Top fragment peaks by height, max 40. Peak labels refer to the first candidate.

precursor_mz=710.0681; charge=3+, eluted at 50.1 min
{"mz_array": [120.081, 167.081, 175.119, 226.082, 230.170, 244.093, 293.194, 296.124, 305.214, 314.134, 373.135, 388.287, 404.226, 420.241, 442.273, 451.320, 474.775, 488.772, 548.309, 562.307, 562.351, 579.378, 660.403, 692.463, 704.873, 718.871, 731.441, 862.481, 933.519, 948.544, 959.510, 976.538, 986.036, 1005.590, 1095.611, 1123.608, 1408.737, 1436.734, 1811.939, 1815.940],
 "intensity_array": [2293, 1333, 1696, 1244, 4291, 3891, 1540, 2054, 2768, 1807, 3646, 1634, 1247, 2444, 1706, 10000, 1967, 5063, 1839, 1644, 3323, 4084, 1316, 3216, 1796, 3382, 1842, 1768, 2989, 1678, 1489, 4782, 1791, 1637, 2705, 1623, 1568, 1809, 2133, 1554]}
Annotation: [(451.320, "y1"), (579.378, "y2"), (692.463, "y3"), (1005.590, "y6"), (420.241, "b1"), (976.538, "b6"), (488.772, "b6 2+"), (1123.608, "b7"), (562.307, "b7 2+"), (1436.734, "b10"), (718.871, "b10 2+"), (562.351, "y2-NH3"), (959.510, "b6-NH3"), (948.544, "a6"), (1095.611, "a7"), (1408.737, "a10"), (296.124, "int(PSE-H2O)"), (314.134, "int(PSE)"), (120.081, "immonium F"), (305.214, "whole tag")]
Assignment: [TMTpro]-DRGLTEFPSELQK[TMTpro] 99%
PTMs: a TMTpro tag on the N-terminus and a TMTpro tag on K13 | Molecular formula: C82[13C]14H156N20[15N]4O29 | Monoisotopic mass: 2127.1821 Da | Precursor mass error: +0.2 ppm | Share of listed intensity explained: 59% | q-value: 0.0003 | From protein: Leucine-rich repeat-containing protein 57 (Lrrc57, Q5FVI3) | Observed mass: 2127.182 Da

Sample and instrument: The sample was obtained from Rattus norvegicus. Sample details: material: whole brain. Digestion protease: trypsin. Instrument: Orbitrap Fusion (fragmentation by HCD).